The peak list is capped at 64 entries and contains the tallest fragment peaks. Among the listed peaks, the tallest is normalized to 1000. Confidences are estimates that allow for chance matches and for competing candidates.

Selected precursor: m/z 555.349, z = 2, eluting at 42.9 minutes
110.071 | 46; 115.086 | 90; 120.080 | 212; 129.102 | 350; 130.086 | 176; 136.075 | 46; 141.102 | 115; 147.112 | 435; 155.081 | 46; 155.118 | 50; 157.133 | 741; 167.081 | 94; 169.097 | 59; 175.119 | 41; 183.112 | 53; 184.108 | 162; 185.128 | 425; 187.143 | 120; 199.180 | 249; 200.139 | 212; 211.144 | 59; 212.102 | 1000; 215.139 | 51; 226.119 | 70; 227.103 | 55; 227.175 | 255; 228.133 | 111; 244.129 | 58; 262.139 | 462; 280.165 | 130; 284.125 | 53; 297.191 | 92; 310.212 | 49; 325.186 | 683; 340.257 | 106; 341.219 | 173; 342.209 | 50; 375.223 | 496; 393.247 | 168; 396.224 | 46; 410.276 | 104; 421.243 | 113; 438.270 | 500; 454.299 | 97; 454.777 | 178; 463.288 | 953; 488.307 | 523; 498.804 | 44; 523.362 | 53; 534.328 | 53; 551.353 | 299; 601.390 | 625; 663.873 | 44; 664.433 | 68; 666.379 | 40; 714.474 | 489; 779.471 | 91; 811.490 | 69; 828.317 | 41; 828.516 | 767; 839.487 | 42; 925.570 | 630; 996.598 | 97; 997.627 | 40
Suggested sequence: IAPNLLILDK
Est. probability: 0.99
Mods: none; Molecular formula: C52H92N12O14; Matched intensity: 84%; Cleavages seen: 9 of 9; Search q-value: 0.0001; Stretches of unproven order: none
Identified fragments: 212.102 internal PN; 463.288 y8++; 828.516 y7; 157.133 a2; 325.186 internal PNL; 925.570 y8; 601.390 y5; 488.307 y4; 438.270 internal PNLL; 375.223 y3; 714.474 y6; 262.139 y2; 147.112 y1; 185.128 b2; 129.102 y1-H2O; 551.353 internal PNLLI; 227.175 internal LL; 199.180 internal LL-CO; 200.139 internal NL-CO; 454.777 y8-NH3++; 130.086 y1-NH3; 341.219 internal NLL; 184.108 internal PN-CO; 141.102 internal AP-CO; 228.133 internal NL; 340.257 internal LLI; 996.598 y9; 454.299 internal NLLI; 811.490 y7-NH3; 664.433 internal PNLLIL; 169.097 internal AP; 244.129 y2-H2O; 396.224 b4; 498.804 y9++

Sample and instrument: Peptides were produced with trypsin as the protease. The instrument was Orbitrap Exploris 480, and the fragmentation method was HCD.